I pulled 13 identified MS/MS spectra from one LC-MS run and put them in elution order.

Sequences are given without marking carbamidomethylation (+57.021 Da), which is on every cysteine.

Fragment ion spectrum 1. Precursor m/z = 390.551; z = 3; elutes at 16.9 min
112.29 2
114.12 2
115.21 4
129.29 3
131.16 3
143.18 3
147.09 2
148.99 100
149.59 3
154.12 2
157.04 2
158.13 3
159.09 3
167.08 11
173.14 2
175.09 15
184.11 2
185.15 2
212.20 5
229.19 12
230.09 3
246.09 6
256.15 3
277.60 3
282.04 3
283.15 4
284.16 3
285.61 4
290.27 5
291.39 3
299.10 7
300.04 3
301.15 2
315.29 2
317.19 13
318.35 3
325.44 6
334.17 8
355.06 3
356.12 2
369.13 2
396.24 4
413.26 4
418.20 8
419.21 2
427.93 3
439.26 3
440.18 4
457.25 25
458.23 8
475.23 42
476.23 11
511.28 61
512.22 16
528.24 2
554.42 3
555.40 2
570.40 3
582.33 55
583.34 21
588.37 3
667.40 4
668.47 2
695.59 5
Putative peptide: AARPDALGTAAR
Estimated probability: 0.99
Modifications: none; Molecular formula: C48H84N18O16; Theoretical neutral mass: 1168.6313 Da; Cleavages seen: 8 of 11; Precursor neutral mass: 1168.631 Da
Peak annotations:
175.09 y1
229.19 y2-NH3 or y5-H2O(2+)
246.09 y2
317.19 y3
396.24 b4
418.20 y4
419.21 y4 M+1
457.25 y5-H2O
475.23 y5
476.23 y5 M+1
511.28 b5
512.22 b5 M+1
582.33 b6
583.34 b6 M+1
588.37 y6

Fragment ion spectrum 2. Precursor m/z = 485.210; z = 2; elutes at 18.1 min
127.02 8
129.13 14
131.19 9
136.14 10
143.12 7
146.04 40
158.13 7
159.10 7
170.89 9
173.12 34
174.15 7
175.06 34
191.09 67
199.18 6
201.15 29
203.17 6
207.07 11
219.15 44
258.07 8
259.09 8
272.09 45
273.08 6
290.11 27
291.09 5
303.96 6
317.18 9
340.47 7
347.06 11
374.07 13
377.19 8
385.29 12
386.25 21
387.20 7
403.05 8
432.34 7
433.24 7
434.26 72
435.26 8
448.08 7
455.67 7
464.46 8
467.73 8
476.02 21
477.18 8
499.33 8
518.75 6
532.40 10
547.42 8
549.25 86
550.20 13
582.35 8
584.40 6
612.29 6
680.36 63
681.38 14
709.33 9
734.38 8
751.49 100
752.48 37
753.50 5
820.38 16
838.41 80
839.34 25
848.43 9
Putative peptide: MSAMDSATR
Estimated probability: 0.99
Modifications: none; Molecular formula: C36H64N12O15S2; Theoretical neutral mass: 968.4056 Da; Cleavages seen: 6 of 8; Precursor neutral mass: 968.405 Da
Peak annotations:
158.13 y1-NH3
175.06 y1
191.09 a2
201.15 b2-H2O
219.15 b2
259.09 y2-NH3
272.09 b3-H2O
290.11 b3
434.26 y4
435.26 y4 M+1
549.25 y5
550.20 y5 M+1
680.36 y6
681.38 y6 M+1
734.38 y7-NH3
751.49 y7
752.48 y7 M+1
820.38 y8-H2O
838.41 y8
839.34 y8 M+1

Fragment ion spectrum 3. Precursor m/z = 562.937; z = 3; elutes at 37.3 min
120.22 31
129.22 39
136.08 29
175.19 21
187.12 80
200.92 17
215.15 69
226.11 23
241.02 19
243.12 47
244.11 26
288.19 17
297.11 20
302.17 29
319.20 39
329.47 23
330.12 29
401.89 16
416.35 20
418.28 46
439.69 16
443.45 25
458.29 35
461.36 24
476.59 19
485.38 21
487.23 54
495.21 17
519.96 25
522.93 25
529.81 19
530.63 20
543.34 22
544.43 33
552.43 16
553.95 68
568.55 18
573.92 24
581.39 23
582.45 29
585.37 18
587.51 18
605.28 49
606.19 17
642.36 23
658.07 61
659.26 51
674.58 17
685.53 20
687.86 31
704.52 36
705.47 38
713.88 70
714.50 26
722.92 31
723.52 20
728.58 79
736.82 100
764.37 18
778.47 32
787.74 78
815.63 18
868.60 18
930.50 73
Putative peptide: IEEAADKDSFYVSGR
Estimated probability: 0.99
Modifications: none; Molecular formula: C73H111N19O27; Theoretical neutral mass: 1685.7897 Da; Cleavages seen: 10 of 14; Precursor neutral mass: 1685.789 Da
Peak annotations:
120.22 F immonium
136.08 Y immonium
175.19 y1
215.15 a2
243.12 b2
302.17 y3-NH3
319.20 y3
418.28 y4
529.81 y9(2+)
553.95 b10(2+)
581.39 y5
587.51 y10(2+)
722.92 y13(2+)
728.58 b13(2+)
787.74 y14(2+)
930.50 y8

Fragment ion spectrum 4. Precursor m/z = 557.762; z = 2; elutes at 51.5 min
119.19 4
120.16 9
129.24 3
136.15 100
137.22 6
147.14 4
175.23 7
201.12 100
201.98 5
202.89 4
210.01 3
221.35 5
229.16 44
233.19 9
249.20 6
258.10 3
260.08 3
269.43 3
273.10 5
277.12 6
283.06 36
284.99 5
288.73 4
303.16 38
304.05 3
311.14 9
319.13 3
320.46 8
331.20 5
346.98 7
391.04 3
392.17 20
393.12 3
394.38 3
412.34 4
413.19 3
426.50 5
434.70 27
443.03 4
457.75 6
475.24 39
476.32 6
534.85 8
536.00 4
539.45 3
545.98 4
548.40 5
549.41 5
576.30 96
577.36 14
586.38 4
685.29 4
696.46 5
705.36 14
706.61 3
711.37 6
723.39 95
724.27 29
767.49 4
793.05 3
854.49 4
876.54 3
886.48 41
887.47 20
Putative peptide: DLYFTGDGAR
Estimated probability: 0.99
Modifications: none; Molecular formula: C49H71N13O17; Theoretical neutral mass: 1113.5091 Da; Cleavages seen: 6 of 9; Precursor neutral mass: 1113.509 Da
Peak annotations:
120.16 F immonium
136.15 Y immonium
175.23 y1
201.12 a2
229.16 b2
303.16 y3
392.17 b3
393.12 b3 M+1
434.70 y8-H2O(2+)
475.24 y5
476.32 y5 M+1
576.30 y6
577.36 y6 M+1
705.36 y7-H2O
723.39 y7
724.27 y7 M+1
886.48 y8
887.47 y8 M+1

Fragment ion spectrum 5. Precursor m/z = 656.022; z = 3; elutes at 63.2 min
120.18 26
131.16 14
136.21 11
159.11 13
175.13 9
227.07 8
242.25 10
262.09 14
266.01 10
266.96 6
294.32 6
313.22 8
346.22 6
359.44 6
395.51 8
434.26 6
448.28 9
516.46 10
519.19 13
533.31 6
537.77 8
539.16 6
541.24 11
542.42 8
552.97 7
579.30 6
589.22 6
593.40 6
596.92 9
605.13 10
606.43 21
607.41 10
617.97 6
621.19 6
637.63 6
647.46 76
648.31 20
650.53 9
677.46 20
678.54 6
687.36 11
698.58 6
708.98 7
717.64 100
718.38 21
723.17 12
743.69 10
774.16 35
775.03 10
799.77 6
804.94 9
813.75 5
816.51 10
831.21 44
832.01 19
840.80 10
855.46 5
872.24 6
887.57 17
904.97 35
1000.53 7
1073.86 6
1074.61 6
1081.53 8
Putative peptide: SAFNLGFRPTVVASATATR
Estimated probability: 0.99
Modifications: none; Molecular formula: C87H140N26O26; Theoretical neutral mass: 1965.0432 Da; Cleavages seen: 9 of 18; Precursor neutral mass: 1965.044 Da
Peak annotations:
120.18 F immonium
131.16 a2
159.11 b2
175.13 y1
448.28 y4
516.46 y15(3+) or b5-NH3
519.19 y5
533.31 b5
606.43 y6
607.41 y6 M+1
677.46 y7
678.54 y7 M+1
717.64 y14(2+)
774.16 y15(2+)
831.21 y16(2+)
887.57 b18-H2O(2+)
904.97 y17(2+)
1074.61 b10-NH3

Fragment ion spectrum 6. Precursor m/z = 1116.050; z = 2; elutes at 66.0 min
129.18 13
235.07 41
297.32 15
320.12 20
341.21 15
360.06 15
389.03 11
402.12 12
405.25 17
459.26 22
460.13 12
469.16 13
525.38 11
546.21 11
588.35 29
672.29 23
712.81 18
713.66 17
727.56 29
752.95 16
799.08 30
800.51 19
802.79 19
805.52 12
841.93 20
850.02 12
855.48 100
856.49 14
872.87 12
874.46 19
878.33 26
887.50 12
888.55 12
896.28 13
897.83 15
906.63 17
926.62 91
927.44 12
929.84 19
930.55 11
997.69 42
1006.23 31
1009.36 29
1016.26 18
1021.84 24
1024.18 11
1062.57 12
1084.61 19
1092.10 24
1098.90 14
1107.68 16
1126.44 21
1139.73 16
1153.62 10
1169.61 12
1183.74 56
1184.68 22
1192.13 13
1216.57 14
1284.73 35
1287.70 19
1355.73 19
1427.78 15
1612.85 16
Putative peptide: AYVGLDADAATGEAAPAVEVANR
Estimated probability: 0.99
Modifications: none; Molecular formula: C95H151N27O35; Theoretical neutral mass: 2230.0866 Da; Cleavages seen: 13 of 22; Precursor neutral mass: 2230.085 Da
Peak annotations:
235.07 b2
360.06 y3
459.26 y4
588.35 y5
672.29 b7-H2O
805.52 b8
855.48 y8
856.49 y8 M+1
926.62 y9
927.44 y9 M+1
997.69 y10
1126.44 y11
1183.74 y12
1184.68 y12 M+1
1216.57 b13-H2O
1284.73 y13
1287.70 b14-H2O
1355.73 y14
1612.85 y17

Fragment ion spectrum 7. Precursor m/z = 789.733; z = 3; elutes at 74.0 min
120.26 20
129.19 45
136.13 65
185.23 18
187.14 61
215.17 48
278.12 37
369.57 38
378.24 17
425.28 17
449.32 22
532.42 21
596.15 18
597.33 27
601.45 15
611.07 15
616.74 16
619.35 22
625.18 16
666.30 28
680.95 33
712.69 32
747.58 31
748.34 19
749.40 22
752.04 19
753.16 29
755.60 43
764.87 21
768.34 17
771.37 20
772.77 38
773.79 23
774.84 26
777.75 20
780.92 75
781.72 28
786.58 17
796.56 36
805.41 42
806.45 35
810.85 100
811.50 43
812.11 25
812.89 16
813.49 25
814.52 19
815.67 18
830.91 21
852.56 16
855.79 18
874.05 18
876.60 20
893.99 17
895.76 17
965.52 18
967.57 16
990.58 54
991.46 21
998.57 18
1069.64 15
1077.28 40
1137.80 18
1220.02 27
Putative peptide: TLTSFASIKTDVINAGGDWQDK
Estimated probability: 0.90
Modifications: none; Molecular formula: C104H163N27O36; Theoretical neutral mass: 2366.1754 Da; Cleavages seen: 6 of 21; Precursor neutral mass: 2366.177 Da
Peak annotations:
120.26 F immonium
129.19 y1-H2O
187.14 a2
215.17 b2
532.42 b5-H2O
805.41 y7
810.85 b16(2+)
874.05 y16(2+)
876.60 y8
990.58 y9
991.46 y9 M+1
1077.28 y20(2+)

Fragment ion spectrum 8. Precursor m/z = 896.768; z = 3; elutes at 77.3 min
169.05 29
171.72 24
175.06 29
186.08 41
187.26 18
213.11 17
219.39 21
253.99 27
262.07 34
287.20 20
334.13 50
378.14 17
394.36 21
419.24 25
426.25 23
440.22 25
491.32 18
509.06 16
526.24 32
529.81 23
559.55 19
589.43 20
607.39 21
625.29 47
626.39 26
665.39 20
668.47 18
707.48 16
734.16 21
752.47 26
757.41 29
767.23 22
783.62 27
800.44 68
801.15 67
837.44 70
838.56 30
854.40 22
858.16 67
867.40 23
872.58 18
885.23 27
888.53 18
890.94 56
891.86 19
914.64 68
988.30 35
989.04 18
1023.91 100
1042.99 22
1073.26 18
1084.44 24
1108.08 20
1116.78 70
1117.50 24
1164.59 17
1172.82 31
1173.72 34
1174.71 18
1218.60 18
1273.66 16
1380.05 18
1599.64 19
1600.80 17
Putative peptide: GQTGLSVAFDLPTQTGYDPDHELAR
Estimated probability: 0.99
Modifications: none; Molecular formula: C117H178N32O41; Theoretical neutral mass: 2687.2827 Da; Cleavages seen: 12 of 24; Precursor neutral mass: 2687.282 Da
Peak annotations:
169.05 b2-NH3
175.06 y1
186.08 b2
287.20 b3
419.24 y7(2+)
440.22 b5-NH3
526.24 b6-H2O
607.39 y5-H2O
625.29 y5
800.44 y14(2+)
837.44 y7
838.56 y7 M+1
890.94 parent-H2O(3+)
914.64 y16(2+)
988.30 y17(2+)
1023.91 y18(2+)
1073.26 y19(2+)
1116.78 y20(2+)
1172.82 y21(2+) or y10
1273.66 y11
1599.64 y14
1600.80 y14 M+1

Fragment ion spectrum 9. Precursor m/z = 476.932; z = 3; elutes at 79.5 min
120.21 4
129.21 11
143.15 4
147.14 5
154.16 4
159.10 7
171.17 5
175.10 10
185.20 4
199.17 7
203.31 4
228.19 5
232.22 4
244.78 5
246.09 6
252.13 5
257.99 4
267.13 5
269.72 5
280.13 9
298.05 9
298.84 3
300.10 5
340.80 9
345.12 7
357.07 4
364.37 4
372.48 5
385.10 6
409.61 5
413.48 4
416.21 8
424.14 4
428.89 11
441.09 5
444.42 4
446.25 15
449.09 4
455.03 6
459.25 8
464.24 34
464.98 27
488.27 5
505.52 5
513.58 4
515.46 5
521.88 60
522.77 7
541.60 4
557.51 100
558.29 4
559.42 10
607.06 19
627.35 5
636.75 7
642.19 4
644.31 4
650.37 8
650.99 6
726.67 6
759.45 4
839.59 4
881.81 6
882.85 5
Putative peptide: ESVADALVEALRR
Estimated probability: 0.99
Modifications: none; Molecular formula: C60H105N19O21; Theoretical neutral mass: 1427.7732 Da; Cleavages seen: 10 of 12; Precursor neutral mass: 1427.774 Da
Peak annotations:
175.10 y1
298.05 b3-H2O
428.89 y7(2+)
444.42 y3
464.24 y8(2+)
515.46 y4
521.88 y9(2+)
557.51 y10(2+)
607.06 y11(2+)
644.31 y5
650.37 y12(2+)

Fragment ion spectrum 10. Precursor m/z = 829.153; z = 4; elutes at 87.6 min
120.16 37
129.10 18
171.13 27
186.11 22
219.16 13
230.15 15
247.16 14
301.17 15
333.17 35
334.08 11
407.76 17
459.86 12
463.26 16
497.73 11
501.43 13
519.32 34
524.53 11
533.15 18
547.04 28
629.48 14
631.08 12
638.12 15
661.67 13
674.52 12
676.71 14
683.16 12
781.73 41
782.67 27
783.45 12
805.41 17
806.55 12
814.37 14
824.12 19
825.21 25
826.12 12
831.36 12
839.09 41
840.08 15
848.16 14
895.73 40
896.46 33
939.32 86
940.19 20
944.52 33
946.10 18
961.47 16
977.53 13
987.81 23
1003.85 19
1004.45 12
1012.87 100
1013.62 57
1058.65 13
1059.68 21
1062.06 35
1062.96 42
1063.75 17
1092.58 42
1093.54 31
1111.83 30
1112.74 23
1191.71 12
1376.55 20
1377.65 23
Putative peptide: LANYTQMGGGVVVFSLDGKGPYDDPNVGEWK
Estimated probability: 0.90
Modifications: none; Molecular formula: C149H221N37O47S; Theoretical neutral mass: 3312.5761 Da; Cleavages seen: 11 of 30; Precursor neutral mass: 3312.583 Da
Peak annotations:
120.16 F immonium
129.10 y1-H2O
333.17 y2
519.32 y4
781.73 y14(2+)
805.41 b7-NH3
839.09 y15(2+)
895.73 y16(2+)
896.46 b18-H2O(2+)
939.32 y17(2+)
944.52 y8
1012.87 y18(2+)
1059.68 y9
1062.06 y19(2+)
1092.58 b11
1093.54 b11 M+1
1111.83 y20(2+)
1191.71 b12
1376.55 y12 or y26(2+)

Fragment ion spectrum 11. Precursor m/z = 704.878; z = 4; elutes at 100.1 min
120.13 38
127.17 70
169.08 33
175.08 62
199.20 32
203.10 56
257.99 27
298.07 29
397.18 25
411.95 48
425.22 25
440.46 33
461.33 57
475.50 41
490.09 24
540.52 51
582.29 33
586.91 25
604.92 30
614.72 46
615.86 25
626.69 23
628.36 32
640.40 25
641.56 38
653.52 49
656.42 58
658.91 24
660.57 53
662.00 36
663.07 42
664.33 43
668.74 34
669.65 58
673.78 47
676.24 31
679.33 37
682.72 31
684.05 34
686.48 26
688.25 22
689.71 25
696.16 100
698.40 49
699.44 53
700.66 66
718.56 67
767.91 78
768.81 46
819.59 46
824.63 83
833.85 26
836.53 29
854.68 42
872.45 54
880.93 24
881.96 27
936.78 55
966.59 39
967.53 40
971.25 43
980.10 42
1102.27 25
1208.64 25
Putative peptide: AMPAEGGPFPTILVVQEIFGVHEHIK
Estimated probability: 0.99
Modifications: none; Molecular formula: C131H202N32O35S; Theoretical neutral mass: 2815.4731 Da; Cleavages seen: 10 of 25; Precursor neutral mass: 2815.483 Da
Peak annotations:
120.13 F immonium
175.08 a2
203.10 b2
397.18 y3
604.92 y10(2+)
700.66 parent-H2O(4+)
767.91 y13(2+)
819.59 y7
824.63 y14(2+)
880.93 y15(2+)
966.59 y8
980.10 y17(2+)
1102.27 y19(2+)
1208.64 y10

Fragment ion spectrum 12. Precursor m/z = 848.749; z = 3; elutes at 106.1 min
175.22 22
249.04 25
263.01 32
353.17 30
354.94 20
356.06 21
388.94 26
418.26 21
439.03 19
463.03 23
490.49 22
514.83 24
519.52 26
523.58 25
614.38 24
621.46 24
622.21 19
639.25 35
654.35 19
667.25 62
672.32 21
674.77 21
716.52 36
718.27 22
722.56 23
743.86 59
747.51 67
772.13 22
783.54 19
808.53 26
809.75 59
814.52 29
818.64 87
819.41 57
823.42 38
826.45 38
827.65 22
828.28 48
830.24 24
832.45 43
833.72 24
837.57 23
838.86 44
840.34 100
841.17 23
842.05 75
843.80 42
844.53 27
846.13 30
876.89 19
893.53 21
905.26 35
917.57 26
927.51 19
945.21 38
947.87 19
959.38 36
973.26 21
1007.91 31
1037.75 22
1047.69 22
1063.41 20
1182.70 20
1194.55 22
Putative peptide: DFFGTATTVEGIGMAEVAQETTLR
Estimated probability: 0.90
Modifications: none; Molecular formula: C110H174N28O39S; Theoretical neutral mass: 2543.2214 Da; Cleavages seen: 7 of 23; Precursor neutral mass: 2543.225 Da
Peak annotations:
175.22 y1
263.01 b2
490.49 y4
639.25 b6
747.51 y6
814.52 b16(2+)
818.64 y7
823.42 b8-H2O
917.57 y8

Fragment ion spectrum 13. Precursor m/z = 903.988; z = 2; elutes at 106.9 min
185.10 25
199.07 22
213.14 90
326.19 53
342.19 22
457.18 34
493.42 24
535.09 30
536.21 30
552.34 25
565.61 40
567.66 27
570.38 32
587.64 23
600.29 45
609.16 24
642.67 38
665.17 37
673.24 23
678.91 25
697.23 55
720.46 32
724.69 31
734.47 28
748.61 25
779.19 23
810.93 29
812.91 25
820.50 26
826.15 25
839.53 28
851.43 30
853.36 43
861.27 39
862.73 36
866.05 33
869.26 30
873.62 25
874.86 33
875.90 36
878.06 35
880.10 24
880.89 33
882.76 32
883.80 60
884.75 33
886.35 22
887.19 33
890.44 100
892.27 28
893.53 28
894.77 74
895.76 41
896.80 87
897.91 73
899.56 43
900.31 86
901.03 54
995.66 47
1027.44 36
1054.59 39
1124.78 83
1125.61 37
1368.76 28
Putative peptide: VLLLDEPFSALDAFTR
Estimated probability: 0.90
Modifications: none; Molecular formula: C84H131N19O25; Theoretical neutral mass: 1805.9564 Da; Cleavages seen: 6 of 15; Precursor neutral mass: 1805.961 Da
Peak annotations:
185.10 a2
213.14 b2
326.19 b3
609.16 y5
894.77 parent-H2O(2+)
1027.44 y9
1124.78 y10
1125.61 y10 M+1
1368.76 y12

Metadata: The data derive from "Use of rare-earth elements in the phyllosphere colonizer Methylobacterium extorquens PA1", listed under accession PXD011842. The sample originates from Methylorubrum extorquens PA1. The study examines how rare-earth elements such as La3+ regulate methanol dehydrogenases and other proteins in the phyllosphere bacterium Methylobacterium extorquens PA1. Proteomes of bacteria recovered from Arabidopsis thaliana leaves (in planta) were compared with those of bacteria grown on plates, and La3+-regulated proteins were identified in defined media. Conditions of this sample: strain: PA1; material: bacterial cells; setting: in planta (Arabidopsis thaliana phyllosphere). Digested with trypsin. Acquisition details: instrument Orbitrap Fusion, fragmentation HCD. Fragment tolerance: 0.5 m/z.